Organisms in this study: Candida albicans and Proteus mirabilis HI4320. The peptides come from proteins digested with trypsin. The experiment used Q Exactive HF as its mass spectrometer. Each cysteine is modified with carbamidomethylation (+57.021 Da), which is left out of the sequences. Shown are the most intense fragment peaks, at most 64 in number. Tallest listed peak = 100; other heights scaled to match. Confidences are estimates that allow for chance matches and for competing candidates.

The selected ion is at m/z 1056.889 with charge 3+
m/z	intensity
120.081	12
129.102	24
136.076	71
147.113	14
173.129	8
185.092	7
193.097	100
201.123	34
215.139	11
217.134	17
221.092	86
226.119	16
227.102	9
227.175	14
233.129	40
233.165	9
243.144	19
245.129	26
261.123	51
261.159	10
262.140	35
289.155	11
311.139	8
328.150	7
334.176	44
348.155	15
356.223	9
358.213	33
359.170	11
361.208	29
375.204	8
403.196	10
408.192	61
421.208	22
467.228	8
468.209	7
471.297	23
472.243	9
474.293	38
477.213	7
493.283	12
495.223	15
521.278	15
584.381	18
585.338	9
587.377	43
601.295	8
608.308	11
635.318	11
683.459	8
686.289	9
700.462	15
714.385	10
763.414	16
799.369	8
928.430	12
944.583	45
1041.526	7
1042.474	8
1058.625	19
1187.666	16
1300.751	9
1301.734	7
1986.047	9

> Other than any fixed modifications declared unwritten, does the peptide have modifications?
No, none to report.

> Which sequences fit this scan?
GYLSPYFINKPETGTAELENPFILLVDK (0.99)

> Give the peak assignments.
imm. F 120.081; y1-H2O 129.102; imm. Y 136.076; y1 147.113; internal LS-CO 173.129; internal SP 185.092; a2 193.097; internal LS 201.123; internal PF-CO 217.134; b2 221.092; internal PE 227.102; internal IL 227.175; internal PY-CO 233.129; internal FI-CO 233.165; internal NK 243.144; internal PF 245.129; internal PY 261.123; internal FI 261.159; y2 262.140; internal YF 311.139; internal PET 328.150; b3 334.176; internal SPY 348.155; internal PFI 358.213; internal NPF 359.170; y3 361.208; internal FIN 375.204; b4-H2O 403.196; internal PYF 408.192; b4 421.208; internal PFIL 471.297; y4 474.293; internal SPYF 495.223; internal PYFI 521.278; internal PFILL 584.381; y5 587.377; internal PYFIN 635.318; y6 700.462; internal PYFINK 763.414; y8 944.583; y9 1058.625; y10 1187.666; y11 1300.751; y18 1986.047

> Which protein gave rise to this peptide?
Chaperonin GroEL (groEL, B4EXE2, Proteus mirabilis), residues 198 to 225.

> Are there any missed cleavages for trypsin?
There are none.